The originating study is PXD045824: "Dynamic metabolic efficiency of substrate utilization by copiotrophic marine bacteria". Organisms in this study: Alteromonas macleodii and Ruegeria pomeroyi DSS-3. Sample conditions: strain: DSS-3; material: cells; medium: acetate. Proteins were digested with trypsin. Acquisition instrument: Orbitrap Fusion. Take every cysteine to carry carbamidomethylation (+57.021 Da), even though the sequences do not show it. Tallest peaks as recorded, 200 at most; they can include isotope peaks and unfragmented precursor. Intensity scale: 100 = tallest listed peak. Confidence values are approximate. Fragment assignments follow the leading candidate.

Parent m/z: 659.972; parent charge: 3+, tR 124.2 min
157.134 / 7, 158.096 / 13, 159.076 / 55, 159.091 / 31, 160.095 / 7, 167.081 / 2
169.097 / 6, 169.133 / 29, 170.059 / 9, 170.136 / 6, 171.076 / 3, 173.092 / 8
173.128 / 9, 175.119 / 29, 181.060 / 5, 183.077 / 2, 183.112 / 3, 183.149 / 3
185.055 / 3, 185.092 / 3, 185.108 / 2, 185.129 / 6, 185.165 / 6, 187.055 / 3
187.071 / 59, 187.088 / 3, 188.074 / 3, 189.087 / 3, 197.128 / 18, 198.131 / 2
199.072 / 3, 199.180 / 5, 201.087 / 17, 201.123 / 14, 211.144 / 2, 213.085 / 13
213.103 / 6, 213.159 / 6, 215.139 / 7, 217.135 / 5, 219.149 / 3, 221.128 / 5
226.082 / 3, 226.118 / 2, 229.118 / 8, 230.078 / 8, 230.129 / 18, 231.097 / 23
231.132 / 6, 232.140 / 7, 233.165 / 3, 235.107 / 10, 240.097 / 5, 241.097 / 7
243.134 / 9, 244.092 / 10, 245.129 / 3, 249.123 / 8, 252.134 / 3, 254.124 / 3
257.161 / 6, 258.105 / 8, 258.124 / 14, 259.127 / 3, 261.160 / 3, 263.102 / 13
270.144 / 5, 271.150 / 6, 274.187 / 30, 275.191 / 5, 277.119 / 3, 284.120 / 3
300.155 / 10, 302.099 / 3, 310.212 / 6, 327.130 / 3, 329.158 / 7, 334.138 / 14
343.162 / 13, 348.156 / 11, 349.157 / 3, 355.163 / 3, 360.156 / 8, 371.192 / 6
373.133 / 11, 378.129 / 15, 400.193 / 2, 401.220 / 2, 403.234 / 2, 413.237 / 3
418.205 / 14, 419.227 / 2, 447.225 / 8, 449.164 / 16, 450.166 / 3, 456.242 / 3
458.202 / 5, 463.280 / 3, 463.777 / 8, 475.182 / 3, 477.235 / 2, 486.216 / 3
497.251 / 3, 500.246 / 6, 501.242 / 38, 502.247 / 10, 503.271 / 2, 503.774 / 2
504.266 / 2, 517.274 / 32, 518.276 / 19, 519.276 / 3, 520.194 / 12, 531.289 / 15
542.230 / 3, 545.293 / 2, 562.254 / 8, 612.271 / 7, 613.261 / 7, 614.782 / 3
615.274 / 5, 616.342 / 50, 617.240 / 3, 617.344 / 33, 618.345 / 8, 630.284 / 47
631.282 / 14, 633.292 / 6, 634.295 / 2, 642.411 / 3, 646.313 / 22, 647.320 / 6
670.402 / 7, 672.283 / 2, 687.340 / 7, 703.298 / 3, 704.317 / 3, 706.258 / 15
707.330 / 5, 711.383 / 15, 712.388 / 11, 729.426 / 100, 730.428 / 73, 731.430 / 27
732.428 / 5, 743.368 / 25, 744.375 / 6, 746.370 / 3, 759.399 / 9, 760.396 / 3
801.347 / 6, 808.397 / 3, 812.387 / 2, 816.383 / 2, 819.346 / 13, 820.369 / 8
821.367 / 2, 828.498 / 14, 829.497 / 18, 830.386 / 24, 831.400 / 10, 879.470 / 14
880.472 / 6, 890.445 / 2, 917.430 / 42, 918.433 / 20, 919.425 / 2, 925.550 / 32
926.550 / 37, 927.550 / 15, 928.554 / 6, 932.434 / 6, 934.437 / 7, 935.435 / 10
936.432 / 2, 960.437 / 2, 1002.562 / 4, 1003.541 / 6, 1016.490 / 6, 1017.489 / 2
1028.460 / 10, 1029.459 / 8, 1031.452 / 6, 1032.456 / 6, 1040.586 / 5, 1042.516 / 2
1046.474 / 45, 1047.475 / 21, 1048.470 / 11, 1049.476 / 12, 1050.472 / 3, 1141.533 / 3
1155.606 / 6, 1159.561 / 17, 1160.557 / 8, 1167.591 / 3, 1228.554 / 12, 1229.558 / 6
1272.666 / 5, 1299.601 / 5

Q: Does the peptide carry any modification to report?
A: Negative.

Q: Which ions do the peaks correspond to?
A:
231.097 y2
501.242 y4
630.284 y5
743.368 y6
830.386 y7
917.430 y8
1046.474 y9
1159.561 y10
187.071 b2
258.105 b3
373.133 b4
520.194 b5
706.258 b7
819.346 b8
932.434 b9
213.085 y2-H2O
612.271 y5-H2O
613.261 y5-NH3
812.387 y7-H2O
1028.460 y9-H2O
1141.533 y10-H2O
240.097 b3-H2O
801.347 b8-H2O
159.076 a2
300.155 internal-DAL
334.138 internal-ADF
378.129 internal-DFD
400.193 internal-ENR
413.237 internal-DALI
447.225 internal-FDAL
449.164 internal-ADFD
188.074 b2 isotope
450.166 internal-ADFD isotope
502.247 y4 isotope
631.282 y5 isotope
744.375 y6 isotope
918.433 y8 isotope
1029.459 y9-H2O isotope
1047.475 y9 isotope
1048.470 y9 2nd isotope
1049.476 y9 3rd isotope
1160.557 y10 isotope

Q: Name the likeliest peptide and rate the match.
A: DAADFDALIESSLENRPD
Confidence in the match: 0.99

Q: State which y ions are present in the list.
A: y2, y4, y5, y6, y7, y8, y9 and y10.

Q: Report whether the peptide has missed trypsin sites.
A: None were missed.

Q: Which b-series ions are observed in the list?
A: b2, b3, b4, b5, b7, b8 and b9.